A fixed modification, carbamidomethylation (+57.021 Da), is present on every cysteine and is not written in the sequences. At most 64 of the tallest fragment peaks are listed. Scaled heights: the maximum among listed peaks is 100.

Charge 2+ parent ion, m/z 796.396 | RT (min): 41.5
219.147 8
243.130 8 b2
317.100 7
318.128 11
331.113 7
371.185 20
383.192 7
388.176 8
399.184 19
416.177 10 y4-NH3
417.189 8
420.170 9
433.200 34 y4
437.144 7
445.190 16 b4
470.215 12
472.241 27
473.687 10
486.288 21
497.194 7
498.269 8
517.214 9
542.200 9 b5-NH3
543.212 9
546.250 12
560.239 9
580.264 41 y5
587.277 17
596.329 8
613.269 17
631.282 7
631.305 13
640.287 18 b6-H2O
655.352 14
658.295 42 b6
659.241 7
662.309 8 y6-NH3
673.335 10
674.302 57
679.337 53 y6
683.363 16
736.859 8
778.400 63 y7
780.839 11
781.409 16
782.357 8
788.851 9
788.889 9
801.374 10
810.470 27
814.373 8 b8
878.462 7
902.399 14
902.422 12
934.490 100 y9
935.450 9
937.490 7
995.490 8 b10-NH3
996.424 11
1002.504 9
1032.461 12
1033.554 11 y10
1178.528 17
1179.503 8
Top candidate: LESDNVGVVVFGNDK (99%)
Modifications: none
Elemental formula: C69H110N18O25
Calculated monoisotopic mass: 1590.7890 Da
Intensity explained: 41%
Bonds covered: 8 of 14
Cleavage: one end was not made by the enzyme
Residues the ladder does not order: L1-E2, S3-D4, G7-V8, G12-K15

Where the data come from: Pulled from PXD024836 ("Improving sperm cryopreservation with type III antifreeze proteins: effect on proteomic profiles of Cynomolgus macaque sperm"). Sample conditions: organism: Macaca fascicularis; material: sperm. Enzymatic digestion was performed using trypsin. Recorded on timsTOF Pro.